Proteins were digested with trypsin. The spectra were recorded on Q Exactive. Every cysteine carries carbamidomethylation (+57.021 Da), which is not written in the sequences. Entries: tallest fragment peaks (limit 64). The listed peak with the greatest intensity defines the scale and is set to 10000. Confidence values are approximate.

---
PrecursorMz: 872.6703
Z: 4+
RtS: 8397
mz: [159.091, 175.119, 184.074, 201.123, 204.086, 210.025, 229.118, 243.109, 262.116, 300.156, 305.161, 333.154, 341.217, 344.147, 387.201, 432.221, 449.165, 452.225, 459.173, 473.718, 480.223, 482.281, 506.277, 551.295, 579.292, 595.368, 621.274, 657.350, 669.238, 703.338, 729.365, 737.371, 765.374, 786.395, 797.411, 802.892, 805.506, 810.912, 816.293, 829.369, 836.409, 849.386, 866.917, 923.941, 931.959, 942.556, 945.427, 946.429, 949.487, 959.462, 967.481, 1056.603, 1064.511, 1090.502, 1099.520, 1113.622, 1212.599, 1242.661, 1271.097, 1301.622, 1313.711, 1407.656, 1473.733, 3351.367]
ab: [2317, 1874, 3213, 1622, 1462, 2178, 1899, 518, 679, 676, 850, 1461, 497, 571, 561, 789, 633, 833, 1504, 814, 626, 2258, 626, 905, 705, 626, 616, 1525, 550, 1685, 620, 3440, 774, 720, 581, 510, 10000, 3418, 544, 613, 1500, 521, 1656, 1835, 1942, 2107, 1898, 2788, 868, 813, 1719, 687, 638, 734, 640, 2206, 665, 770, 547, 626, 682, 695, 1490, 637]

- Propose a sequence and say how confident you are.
  FGGAFVWALDLDDFANQFCAEGNHPLLGHLR - 99%

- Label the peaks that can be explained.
  y7 at 805.506; y13^2 at 737.371; y14^2 at 810.912; immonium W at 159.091; y4 at 482.281; y10 at 1113.622; y8 at 942.556; y16^2 at 931.959; LD internal at 229.118; y1 at 175.119; y17^2 at 967.481; LD-CO internal at 201.123; y12^2 at 657.350; DLDD internal at 459.173; b8 at 836.409; y13 at 1473.733; b4 at 333.154; a6 at 551.295; b9 at 949.487; a4 at 305.161; a5 at 452.225; b7 at 765.374; y11 at 1242.661; b6 at 579.292; b13 at 1407.656; y9 at 1056.603; y12 at 1313.711; b3 at 262.116; ALD internal at 300.156; y21^2 at 1212.599; b10 at 1064.511; DDFA internal at 449.165; b5 at 480.223; y5 at 595.368; DLD internal at 344.147; NQ internal at 243.109

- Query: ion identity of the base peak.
  Assignment for m/z 805.506: y7, i.e. the last 7 residues (PLLGHLR), charge 1+.

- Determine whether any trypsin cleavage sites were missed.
  It has none.